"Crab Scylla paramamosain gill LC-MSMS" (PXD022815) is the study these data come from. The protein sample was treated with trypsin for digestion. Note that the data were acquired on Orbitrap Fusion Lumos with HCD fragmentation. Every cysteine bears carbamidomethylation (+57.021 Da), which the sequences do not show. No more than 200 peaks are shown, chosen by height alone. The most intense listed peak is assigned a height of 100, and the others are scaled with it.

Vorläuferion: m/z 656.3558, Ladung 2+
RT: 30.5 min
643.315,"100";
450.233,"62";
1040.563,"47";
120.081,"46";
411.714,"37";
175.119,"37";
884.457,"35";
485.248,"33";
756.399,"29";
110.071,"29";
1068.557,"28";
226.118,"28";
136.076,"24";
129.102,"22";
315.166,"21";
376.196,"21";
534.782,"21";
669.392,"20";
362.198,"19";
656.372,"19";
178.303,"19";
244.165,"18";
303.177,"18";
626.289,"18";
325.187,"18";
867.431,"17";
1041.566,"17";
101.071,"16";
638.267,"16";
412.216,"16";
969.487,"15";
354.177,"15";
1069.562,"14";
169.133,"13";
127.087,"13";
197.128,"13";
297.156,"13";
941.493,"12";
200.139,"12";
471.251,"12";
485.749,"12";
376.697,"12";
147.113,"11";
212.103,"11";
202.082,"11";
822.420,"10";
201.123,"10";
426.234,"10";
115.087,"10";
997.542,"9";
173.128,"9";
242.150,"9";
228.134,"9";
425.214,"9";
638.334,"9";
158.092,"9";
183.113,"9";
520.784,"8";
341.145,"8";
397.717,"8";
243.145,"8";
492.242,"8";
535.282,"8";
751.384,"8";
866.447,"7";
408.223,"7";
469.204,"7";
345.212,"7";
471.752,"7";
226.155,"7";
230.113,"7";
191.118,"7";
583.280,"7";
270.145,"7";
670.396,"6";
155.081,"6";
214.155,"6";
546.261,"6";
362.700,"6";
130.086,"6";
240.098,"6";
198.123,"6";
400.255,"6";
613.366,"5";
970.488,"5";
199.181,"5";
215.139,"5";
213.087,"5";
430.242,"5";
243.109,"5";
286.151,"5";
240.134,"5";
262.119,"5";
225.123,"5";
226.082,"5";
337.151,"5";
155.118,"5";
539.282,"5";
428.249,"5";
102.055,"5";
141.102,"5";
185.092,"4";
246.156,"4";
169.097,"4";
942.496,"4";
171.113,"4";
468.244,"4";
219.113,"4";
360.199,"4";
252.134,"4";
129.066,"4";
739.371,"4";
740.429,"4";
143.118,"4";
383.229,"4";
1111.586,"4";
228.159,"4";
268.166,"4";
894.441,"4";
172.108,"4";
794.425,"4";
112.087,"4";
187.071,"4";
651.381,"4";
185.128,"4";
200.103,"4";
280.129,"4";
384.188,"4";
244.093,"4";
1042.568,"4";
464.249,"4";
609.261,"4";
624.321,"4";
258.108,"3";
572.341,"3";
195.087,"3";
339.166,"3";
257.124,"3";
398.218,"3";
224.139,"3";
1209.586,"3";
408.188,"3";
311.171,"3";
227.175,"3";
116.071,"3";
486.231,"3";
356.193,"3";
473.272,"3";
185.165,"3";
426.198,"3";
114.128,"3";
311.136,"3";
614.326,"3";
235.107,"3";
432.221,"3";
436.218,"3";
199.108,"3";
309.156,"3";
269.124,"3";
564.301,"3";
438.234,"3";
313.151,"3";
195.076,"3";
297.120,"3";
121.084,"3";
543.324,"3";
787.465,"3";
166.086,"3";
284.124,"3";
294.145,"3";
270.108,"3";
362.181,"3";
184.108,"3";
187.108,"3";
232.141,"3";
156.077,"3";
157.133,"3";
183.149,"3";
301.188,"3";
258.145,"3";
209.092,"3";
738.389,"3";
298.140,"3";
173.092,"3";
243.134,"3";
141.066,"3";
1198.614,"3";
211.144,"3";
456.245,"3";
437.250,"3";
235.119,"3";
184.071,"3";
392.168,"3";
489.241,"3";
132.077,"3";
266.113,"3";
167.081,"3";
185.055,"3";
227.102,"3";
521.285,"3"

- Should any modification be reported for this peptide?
  No, none.

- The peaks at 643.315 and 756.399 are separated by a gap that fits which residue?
  Observed difference: 113.084. Matching residue: leucine or isoleucine (L/I). Residue mass: 113.084.

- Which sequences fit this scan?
  LSNIQLPGGEQR
Est. probability: 0.99

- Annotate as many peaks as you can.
  Imm-Q at 101.071; Imm-E at 102.055; Imm-R-17 at 112.087; y1-17 at 158.092; a2 at 173.128; y1 at 175.119; b2-18 at 183.113; b2 at 201.123; int PGG at 212.103; int GGE-18 at 226.082; int GGE at 244.093; int LPG at 268.166; y2-17 at 286.151; b3-18 at 297.156; b3-17 at 298.140; y2 at 303.177; b3 at 315.166; int LPGG at 325.187; int PGGE at 341.145; int NIQ at 356.193; a4 at 400.255; b4 at 428.249; y3 at 432.221; int PGGEQ at 469.204; y4 at 489.241; b5-17 at 539.282; y5 at 546.261; y6-17 at 626.289; y6 at 643.315; b6-18 at 651.381; b6 at 669.392; b6+i at 670.396; y7-18 at 738.389; y7-17 at 739.371; y7 at 756.399; y8-18 at 866.447; y8-17 at 867.431; y8 at 884.457; y9 at 997.542; y10 at 1111.586; y11 at 1198.614
Likely co-fragmented peptide: VSSRPSHAFVPQQAFNQAPVQTPK [z=4] - y1 at 147.113; b2 at 187.108; y2 at 244.165; y3 at 345.212; b4 at 430.242; y4 at 473.272; y5 at 572.341; b6 at 614.326; y7 at 740.429; b7 at 751.384; b8 at 822.420; b9 at 969.487; b10 at 1068.557